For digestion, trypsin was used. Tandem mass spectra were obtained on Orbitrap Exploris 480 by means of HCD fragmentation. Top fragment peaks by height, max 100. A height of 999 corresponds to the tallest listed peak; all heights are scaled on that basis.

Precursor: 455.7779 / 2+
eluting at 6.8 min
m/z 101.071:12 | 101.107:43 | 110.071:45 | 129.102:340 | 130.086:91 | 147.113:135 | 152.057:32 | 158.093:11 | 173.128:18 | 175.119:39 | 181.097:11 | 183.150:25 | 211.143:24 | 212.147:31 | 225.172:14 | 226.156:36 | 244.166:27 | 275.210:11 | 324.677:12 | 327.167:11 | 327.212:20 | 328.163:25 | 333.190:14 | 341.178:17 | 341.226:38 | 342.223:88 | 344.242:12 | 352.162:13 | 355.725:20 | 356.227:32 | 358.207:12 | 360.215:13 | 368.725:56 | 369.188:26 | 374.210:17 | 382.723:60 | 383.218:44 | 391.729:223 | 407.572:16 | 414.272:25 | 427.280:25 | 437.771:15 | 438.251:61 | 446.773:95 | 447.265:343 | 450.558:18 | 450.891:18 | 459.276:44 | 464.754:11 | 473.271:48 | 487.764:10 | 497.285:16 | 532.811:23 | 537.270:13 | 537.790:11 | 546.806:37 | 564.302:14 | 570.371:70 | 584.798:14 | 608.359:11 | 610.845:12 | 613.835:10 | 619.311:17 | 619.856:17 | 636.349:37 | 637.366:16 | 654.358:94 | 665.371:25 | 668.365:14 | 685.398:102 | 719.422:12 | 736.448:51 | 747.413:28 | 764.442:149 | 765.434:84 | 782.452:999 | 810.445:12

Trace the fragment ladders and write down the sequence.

Neutral mass 909.541 Da (precursor m/z 455.7779, 2+).

y ions: C-terminus first, starting mass water plus a proton (19.018):
y1 147.113: +128.095 = K
y? 414.272: +267.159 = residues left unassigned
y? 570.371: +156.099 = R
y? 685.398: +115.027 = D
y? 782.452: +97.054 = P
Subtract the last y ion from the whole peptide (MH+): 128.10 = K

In the b series, reading runs from the N-terminus and begins at a proton (1.007):
b2 226.156: +225.149 = a gap, perhaps K + P
b3 341.178: +115.022 = D
b4 497.285: +156.107 = R
b6 665.371: +168.086 = a gap, perhaps A + P
b7 764.442: +99.071 = V
Subtracting water and the last b ion from MH+: 128.10 = K

Reading, N- to C-terminus: KPDR[168.086]VK (unresolved stretches are given as masses).

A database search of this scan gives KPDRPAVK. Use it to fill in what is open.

168.086 = PA (calculated 168.090)
Peptide mass: 909.540 Da (calculated).

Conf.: very strong, 99%
Assignments:
m/z 147.113: y1
m/z 414.272: y4
m/z 570.371: y5
m/z 685.398: y6
m/z 782.452: y7
m/z 391.729: y7^2
m/z 226.156: b2
m/z 341.178: b3
m/z 497.285: b4
m/z 665.371: b6
m/z 333.190: b6^2
m/z 764.442: b7
m/z 382.723: b7^2
m/z 129.102: y1-18
m/z 130.086: y1-17
m/z 668.365: y6-17
m/z 765.434: y7-17
m/z 383.218: y7-17^2
m/z 324.677: b6-17^2
m/z 747.413: b7-17
m/z 374.210: b7-17^2
m/z 101.107: a1
m/z 736.448: a7
m/z 446.773: p-18^2
m/z 447.265: p-17^2
m/z 369.188: int(PDR)
m/z 636.349: int(PDRPAV)